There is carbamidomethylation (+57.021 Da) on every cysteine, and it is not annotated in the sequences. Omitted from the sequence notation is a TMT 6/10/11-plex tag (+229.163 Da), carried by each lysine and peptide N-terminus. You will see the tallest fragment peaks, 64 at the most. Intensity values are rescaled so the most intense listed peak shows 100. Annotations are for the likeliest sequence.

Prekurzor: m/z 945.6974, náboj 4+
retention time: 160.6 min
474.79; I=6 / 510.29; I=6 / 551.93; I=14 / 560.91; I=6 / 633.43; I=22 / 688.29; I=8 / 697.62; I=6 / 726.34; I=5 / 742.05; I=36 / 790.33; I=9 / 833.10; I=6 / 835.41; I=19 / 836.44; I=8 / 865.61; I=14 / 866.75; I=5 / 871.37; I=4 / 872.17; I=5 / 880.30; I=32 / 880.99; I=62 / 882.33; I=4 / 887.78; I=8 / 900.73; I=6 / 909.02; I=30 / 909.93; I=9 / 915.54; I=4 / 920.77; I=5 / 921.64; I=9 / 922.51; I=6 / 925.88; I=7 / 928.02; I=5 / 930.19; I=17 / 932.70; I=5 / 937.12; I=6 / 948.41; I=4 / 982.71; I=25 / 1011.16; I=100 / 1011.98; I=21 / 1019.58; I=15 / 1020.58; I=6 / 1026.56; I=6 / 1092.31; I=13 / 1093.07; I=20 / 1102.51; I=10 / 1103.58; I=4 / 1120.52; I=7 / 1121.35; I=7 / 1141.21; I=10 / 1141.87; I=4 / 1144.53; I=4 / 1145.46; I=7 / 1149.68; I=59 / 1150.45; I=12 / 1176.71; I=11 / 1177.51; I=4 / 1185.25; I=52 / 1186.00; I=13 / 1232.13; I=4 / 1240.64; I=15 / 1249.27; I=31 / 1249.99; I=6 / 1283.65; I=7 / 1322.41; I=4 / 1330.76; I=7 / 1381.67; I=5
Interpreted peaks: 1011.16 y20^2+; 1149.68 y22^2+; 1185.25 y23^2+; 742.05 b11^2+; 1249.27 y24^2+; 909.02 y18^2+; 835.41 b5; 1019.58 b7; 865.61 y17^2+; 1092.31 y21^2+; 1102.51 b8-H2O; 836.44 b5 M+1; 887.78 y25^3+; 688.29 b4; 1330.76 y25^2+; 1120.52 b8; 1283.65 b9; 1020.58 b7 M+1; 726.34 y6; 1103.58 b8-H2O M+1; 948.41 b6
Peptide: ITEDFIATYQANYGFSNDGASSSTANVEDVHAR (confidence 90%)
Modified residues: only the fixed ones
Molecular formula: C160[13C]4H244N43[15N]O59
Calculated monoisotopic mass: 3778.7550 Da
Error: +1.5 ppm
Matched intensity: 50%
Protein's organism: Homo sapiens
Precursor neutral mass: 3778.760 Da
Order not fixed by the main ion series: I1-D4, G14-F15, N17-V27, E28-R33

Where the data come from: The specimen is from Homo sapiens. Experimental condition: run type: fraction series; strain: Jurkat; material: cells; health: T-cell acute lymphoblastic leukemia cell line; time: 4 hours; tmt channels: vehicle (DMSO) x3, ALV1 1 µM, ALV2 1 µM; fraction: 6. Digestion protease: trypsin. Fragmentation was carried out by CID, with Orbitrap Fusion Lumos as the instrument. The fragment scans are low resolution (about ±0.5 m/z).